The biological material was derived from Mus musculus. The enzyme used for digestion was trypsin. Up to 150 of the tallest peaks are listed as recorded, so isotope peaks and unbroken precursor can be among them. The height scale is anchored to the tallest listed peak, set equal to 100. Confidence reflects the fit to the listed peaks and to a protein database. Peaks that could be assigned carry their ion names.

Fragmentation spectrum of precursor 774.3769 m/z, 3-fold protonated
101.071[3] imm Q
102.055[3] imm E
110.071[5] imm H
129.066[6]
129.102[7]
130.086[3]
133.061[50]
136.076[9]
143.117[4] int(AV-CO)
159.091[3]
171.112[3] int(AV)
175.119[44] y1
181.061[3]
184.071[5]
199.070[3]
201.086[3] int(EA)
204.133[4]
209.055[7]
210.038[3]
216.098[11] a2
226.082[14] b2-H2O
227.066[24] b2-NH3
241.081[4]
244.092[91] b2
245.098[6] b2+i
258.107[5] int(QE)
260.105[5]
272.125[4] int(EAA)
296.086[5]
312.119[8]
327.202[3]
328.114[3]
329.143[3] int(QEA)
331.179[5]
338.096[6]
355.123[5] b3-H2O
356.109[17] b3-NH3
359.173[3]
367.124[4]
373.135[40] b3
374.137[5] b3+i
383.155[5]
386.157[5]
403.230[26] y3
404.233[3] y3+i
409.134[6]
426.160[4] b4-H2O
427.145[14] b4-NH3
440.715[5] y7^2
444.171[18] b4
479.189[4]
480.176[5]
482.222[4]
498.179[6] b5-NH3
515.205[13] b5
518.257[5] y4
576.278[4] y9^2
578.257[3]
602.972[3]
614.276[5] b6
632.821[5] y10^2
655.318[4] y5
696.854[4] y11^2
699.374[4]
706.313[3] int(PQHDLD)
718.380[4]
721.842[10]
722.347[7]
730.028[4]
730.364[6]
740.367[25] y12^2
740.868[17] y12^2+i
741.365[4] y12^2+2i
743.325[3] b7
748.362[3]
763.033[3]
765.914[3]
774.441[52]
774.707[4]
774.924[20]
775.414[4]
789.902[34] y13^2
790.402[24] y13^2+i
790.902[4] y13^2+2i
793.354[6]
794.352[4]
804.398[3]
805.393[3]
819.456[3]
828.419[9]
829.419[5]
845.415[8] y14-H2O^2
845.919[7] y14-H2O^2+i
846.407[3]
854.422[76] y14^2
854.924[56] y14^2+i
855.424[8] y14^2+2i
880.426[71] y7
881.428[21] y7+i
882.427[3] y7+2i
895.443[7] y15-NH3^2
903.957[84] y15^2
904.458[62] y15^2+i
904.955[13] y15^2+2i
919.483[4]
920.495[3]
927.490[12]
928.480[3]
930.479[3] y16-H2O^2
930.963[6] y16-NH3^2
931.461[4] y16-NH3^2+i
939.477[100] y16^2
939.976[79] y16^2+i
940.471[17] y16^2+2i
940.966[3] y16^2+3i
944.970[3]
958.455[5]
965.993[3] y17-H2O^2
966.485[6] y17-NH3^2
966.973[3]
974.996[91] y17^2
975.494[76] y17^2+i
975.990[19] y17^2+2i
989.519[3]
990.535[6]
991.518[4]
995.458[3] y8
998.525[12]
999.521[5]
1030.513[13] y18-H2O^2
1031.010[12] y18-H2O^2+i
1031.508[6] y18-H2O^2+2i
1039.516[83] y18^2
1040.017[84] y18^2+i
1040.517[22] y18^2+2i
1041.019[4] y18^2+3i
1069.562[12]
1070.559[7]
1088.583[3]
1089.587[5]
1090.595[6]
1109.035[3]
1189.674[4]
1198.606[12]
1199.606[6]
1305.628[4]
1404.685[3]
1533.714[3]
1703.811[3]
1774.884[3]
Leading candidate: DQEAAVEVSQLRDPQHDLDR 0.99
PTMs: none
Molecular formula: C95H153N31O37
Mass error: +1.9 ppm
Share of listed intensity explained: 77%
Bonds covered: 16 of 19
Protein match: Cytochrome b-c1 complex subunit Rieske, mitochondrial (Uqcrfs1, Q9CR68)
Protein positions: 185-204
Precursor neutral mass: 2320.109 Da
Order taken from the database: D1-Q2, P14-Q15, L18-D19